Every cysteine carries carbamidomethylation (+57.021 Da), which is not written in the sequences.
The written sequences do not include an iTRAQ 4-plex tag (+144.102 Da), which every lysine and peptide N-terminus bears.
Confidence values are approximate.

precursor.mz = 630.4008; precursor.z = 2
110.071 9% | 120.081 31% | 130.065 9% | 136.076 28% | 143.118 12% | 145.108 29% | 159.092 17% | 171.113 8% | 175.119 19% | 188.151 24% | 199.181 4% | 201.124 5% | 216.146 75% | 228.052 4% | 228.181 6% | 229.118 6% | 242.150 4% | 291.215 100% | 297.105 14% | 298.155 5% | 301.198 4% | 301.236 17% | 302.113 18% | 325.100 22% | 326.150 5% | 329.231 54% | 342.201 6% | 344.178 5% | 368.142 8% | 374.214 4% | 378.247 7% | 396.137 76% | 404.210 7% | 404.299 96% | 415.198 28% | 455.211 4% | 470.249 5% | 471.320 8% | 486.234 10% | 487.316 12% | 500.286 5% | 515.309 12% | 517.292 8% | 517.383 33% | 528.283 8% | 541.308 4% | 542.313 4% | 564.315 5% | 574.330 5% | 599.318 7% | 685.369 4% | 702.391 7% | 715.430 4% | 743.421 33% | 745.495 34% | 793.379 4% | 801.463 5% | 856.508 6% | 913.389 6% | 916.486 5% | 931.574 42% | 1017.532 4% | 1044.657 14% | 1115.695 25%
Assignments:
291.215 y1
404.299 y2
517.383 y3
745.495 y5
931.574 y6
1044.657 y7
216.146 b1
329.231 b2
515.309 b3
743.421 b5
856.508 b6
188.151 a1
301.236 a2
487.316 a3
715.430 a5
201.124 int. DL-CO
229.118 int. DL
302.113 int. WD
342.201 int. DLI
415.198 int. IWD
528.283 int. IWDL
159.092 immonium W
145.108 intact tag
Top candidate: AIWDLILK
Confidence: secure, 98%
Chemical formula: C56[13C]6H102N12[15N]2O13 | Precursor error: -1.8 ppm | Cleavages seen: 6 of 7 | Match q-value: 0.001 | Organism: Mus musculus

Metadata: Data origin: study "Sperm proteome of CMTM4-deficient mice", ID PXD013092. Sample from Mus musculus. The peptides result from digestion with trypsin. The peptides were measured on Q Exactive.